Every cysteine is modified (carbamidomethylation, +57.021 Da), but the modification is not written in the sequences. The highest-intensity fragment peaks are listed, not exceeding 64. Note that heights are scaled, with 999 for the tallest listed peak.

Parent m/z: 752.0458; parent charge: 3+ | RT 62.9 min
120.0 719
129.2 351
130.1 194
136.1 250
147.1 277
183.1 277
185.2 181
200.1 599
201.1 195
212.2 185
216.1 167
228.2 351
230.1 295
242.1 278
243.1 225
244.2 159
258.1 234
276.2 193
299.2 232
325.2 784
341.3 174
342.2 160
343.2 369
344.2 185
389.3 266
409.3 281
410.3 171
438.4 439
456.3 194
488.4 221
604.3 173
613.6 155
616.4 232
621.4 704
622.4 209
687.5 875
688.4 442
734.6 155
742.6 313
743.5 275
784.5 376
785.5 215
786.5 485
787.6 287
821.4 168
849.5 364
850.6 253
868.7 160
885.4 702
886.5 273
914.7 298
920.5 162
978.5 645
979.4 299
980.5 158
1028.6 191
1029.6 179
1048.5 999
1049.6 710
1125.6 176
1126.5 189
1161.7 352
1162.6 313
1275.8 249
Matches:
  KYDVDEVEFTNQVAQVLEK (0.99)
Modified residues: none
Molecular formula: C100H156N24O35
Calculated monoisotopic mass: 2253.1165 Da
Precursor mass error: -0.4 ppm
Matched intensity: 41%
Species: Exaiptasia diaphana
Precursor neutral mass: 2253.116 Da
Residues the ladder does not order: K1-D5, E6-V7
Fragment matches: 120.0 immonium F | 129.2 y1-H2O | 136.1 immonium Y | 147.1 y1 | 276.2 y2 | 389.3 y3 | 488.4 y4 | 604.3 b5-NH3 | 616.4 y5 | 621.4 b5 | 622.4 b5 isotope | 687.5 y6 | 688.4 y6 isotope | 784.5 b13²⁺ | 786.5 y7 | 787.6 y7 isotope | 849.5 b7 | 850.6 b7 isotope | 914.7 y8 | 978.5 b8 | 979.4 b8 isotope | 1028.6 y9 | 1125.6 b9

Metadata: Sample from Exaiptasia diaphana. Host fraction separated from symbionts by centrifugation, freeze-dried; proteins from metabolite-extraction pellet by filter-aided prep (SDC, reduction, alkylation, trypsin), C18 desalting; nanoLC C18 gradient, Orbitrap Fusion Lumos DDA top-20 HCD, ion-trap MS2. Sample conditions: material: host tissue fraction (symbionts removed). Proteins were proteolysed with trypsin. Instrument: Orbitrap Fusion Lumos (fragmentation by HCD). Fragments were measured at unit resolution, so match them within 0.5 m/z.